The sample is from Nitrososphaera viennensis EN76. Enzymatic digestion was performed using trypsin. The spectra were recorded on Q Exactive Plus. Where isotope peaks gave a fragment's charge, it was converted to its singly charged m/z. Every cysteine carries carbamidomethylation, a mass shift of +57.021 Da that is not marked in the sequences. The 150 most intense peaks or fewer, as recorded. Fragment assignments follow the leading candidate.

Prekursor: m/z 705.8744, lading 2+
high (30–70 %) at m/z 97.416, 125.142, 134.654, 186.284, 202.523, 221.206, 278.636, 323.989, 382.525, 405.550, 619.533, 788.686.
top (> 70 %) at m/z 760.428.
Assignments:
* 760.428 = y(7)
Proposed peptide: YMDKLGELASRK 60%; none of these 40%
Neutral mass: 1409.734 Da